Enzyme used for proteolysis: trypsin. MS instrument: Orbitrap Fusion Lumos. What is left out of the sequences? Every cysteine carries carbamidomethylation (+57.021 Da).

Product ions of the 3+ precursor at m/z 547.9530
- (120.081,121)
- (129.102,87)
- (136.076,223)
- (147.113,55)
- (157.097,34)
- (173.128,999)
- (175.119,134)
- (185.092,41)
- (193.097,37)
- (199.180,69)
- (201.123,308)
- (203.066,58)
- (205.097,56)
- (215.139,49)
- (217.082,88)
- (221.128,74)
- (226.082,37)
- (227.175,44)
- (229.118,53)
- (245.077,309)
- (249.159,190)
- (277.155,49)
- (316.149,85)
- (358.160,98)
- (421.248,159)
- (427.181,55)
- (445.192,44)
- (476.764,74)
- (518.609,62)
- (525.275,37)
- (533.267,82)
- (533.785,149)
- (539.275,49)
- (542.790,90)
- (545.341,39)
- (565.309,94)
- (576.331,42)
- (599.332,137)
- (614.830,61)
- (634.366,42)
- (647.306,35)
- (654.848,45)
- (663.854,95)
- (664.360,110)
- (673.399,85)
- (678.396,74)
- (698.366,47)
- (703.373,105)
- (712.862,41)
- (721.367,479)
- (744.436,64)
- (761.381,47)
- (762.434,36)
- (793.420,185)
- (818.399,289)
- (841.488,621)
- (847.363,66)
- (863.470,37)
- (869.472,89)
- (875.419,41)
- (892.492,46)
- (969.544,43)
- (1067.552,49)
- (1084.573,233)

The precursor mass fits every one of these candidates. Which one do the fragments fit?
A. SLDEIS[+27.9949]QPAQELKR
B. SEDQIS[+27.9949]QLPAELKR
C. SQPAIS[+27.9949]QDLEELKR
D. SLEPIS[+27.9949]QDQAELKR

Answer: A (SLDEIS[+27.9949]QPAQELKR).

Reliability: 90%
Ions assigned: y1+ = 175.119; y4+ = 545.341; y5+ = 673.399; y6+ = 744.436; y7+ = 841.488; y7++ = 421.248; y8+ = 969.544; y9+ = 1084.573; y9++ = 542.790; y10++ = 599.332; y11++ = 663.854; y12++ = 721.367; b2+ = 201.123; b3+ = 316.149; b4+ = 445.192; y8-NH3++ = 476.764; y9-NH3+ = 1067.552; y9-H2O++ = 533.785; y11-H2O++ = 654.848; b4-H2O+ = 427.181; a2+ = 173.128; internal DE-CO = 217.082; internal LD = 229.118; internal DE = 245.077; internal LDE = 358.160; y11++ isotope = 664.360